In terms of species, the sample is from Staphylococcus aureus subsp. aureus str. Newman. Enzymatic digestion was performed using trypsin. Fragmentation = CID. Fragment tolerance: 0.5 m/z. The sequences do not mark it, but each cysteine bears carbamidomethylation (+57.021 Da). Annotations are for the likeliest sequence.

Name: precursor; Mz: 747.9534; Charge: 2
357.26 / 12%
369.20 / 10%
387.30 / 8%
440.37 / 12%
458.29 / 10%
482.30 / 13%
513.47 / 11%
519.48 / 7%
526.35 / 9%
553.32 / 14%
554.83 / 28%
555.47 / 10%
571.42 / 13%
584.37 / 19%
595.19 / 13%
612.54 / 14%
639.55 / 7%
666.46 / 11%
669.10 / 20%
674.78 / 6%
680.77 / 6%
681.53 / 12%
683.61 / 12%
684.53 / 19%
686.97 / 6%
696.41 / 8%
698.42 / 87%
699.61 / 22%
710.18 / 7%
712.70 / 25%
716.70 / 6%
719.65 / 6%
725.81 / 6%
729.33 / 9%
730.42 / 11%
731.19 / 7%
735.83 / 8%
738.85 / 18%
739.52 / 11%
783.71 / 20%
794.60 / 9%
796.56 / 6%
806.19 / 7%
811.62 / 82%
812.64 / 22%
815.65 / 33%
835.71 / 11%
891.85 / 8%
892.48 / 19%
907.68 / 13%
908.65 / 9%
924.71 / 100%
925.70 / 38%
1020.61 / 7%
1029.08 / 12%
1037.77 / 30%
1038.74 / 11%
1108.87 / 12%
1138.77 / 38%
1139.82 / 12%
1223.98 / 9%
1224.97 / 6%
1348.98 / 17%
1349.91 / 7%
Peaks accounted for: 357.26 y3, 369.20 b4-H2O, 387.30 b4, 440.37 b5-H2O, 458.29 b5, 513.47 y4, 519.48 y9++, 553.32 b6-H2O, 571.42 b6, 584.37 y5, 612.54 y11++, 666.46 b7-H2O, 669.10 y12++, 681.53 y6-NH3, 684.53 b7, 698.42 y6, 699.61 y6 isotope, 712.70 y13++, 794.60 y7-NH3, 811.62 y7, 812.64 y7 isotope, 907.68 y8-NH3, 908.65 y8-NH3 isotope, 924.71 y8, 925.70 y8 isotope, 1037.77 y9, 1038.74 y9 isotope, 1108.87 y10, 1138.77 b11, 1139.82 b11 isotope, 1223.98 y11, 1224.97 y11 isotope, 1348.98 b13, 1349.91 b13 isotope
Sequence: ASLDAILLNARPIK (99%)
Modified residues: none
Formula: C67H119N19O19
Precursor mass error: -0.5 ppm
Bonds covered: 12 of 13
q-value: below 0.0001
Taxon: Staphylococcus aureus
Order taken from the database: P12-I13